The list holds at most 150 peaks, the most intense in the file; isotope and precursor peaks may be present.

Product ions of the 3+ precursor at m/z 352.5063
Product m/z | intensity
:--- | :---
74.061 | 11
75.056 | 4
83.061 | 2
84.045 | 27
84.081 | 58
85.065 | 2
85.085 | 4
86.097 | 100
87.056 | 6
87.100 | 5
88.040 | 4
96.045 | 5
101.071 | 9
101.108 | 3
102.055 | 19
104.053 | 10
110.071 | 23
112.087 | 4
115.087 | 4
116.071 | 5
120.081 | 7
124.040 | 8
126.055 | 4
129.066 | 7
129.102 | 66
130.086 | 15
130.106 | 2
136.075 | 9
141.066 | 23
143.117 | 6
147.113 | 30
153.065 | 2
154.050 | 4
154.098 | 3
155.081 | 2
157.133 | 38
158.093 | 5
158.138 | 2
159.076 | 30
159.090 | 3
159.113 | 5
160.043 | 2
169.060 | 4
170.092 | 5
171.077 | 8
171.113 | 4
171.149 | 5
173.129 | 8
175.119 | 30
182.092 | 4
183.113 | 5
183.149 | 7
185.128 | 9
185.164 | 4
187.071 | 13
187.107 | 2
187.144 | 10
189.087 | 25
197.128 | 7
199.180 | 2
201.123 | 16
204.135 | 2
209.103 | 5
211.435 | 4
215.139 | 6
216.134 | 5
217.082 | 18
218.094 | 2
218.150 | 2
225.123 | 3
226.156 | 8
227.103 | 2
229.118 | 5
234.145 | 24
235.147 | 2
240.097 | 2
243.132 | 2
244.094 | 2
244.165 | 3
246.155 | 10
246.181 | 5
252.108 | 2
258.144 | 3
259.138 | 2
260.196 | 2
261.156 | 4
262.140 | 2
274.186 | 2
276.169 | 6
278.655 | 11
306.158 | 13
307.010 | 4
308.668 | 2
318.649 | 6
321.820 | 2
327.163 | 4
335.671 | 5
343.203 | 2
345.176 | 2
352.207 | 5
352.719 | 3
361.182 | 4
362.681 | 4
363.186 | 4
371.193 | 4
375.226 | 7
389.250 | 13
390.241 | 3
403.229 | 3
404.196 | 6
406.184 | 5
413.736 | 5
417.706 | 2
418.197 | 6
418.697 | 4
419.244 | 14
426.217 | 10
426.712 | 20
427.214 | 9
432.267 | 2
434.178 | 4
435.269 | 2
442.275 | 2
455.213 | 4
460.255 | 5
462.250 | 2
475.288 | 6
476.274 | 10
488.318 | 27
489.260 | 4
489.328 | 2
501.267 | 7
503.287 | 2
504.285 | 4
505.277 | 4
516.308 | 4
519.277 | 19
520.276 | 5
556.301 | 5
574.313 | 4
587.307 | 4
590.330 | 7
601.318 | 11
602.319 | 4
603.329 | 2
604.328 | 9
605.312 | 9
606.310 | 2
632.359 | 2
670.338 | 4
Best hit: GEQANHLMR
Assignment confidence: very strong
PTMs: none
Monoisotopic mass: 1054.4978 Da
Bonds covered: 7 of 8
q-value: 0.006
Stretches of unproven order: G1-E2
What each peak is:
86.097	imm L/I
175.119	y1
159.076	a2
84.045	imm E-H2O
110.071	imm H
426.712	y7-NH3++
102.055	imm E
419.244	y3
187.071	b2
306.158	y2
278.655	y4++
104.053	imm M
101.071	imm Q
427.214	y7-NH3++ isotope
87.056	imm N
87.100	imm L/I isotope
335.671	y5++
158.093	y1-NH3
556.301	y4
670.338	y5
371.193	y6++
169.060	b2-H2O
362.681	y6-NH3++
327.163	y5-NH3++
112.087	imm R-NH3

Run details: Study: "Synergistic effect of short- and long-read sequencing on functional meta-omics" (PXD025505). Recorded for this sample: organism: human gut metagenome; material: feces; clinical group: healthy; extract: protein fraction from sequential DNA/RNA/protein extraction, in-gel tryptic digest. Protease for the digest: trypsin. Spectra from Q Exactive HF.